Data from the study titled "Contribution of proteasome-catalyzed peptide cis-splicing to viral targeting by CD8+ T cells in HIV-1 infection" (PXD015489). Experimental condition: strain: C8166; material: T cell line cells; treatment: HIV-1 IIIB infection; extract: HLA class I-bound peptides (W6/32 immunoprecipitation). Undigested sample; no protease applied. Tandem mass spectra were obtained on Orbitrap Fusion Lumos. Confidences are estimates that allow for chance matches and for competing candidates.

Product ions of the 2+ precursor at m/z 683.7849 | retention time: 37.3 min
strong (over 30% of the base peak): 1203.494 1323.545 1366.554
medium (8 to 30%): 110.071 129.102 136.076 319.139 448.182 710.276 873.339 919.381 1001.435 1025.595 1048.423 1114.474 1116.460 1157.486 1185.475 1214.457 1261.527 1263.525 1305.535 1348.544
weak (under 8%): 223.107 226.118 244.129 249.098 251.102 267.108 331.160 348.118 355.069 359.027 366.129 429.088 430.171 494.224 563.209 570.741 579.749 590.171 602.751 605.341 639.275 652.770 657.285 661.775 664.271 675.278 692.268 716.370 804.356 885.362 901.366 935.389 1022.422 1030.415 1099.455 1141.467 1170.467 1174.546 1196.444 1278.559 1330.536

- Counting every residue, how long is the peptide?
  10 residues.

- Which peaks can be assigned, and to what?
  110.071 [imm H]; 136.076 [imm Y]; 223.107 [a2]; 244.129 [int. DK]; 249.098 [int. EH-H2O]; 251.102 [b2]; 267.108 [int. EH]; 319.139 [y2]; 331.160 [int. SDK]; 348.118 [b3-H2O]; 366.129 [b3]; 430.171 [y3-H2O]; 448.182 [y3]; 494.224 [b4]; 563.209 [y4]; 639.275 [b5-H2O]; 657.285 [b5]; 692.268 [y5-H2O]; 710.276 [y5]; 804.356 [b6]; 873.339 [y6]; 901.366 [b7-H2O]; 919.381 [b7]; 1001.435 [y7]; 1030.415 [b8-H2O]; 1048.423 [b8]; 1116.460 [y8]; 1157.486 [a9]; 1185.475 [b9]; 1203.494 [y9]; 1366.554 [p]

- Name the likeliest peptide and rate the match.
  YSDKYFDEHY - confident

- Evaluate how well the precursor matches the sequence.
  The calculated value is m/z 683.7829, and the resulting error is +2.9 ppm.

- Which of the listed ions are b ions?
  b2, b3, b4, b5, b6, b7, b8 and b9.

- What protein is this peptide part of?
  Cyclin-dependent kinases regulatory subunit 2 (CKS2, P33552), residues 8 to 17.

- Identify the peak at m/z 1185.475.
  The identity of the m/z 1185.475 peak is b9: the first 9 residues (YSDKYFDEH), charge 1+.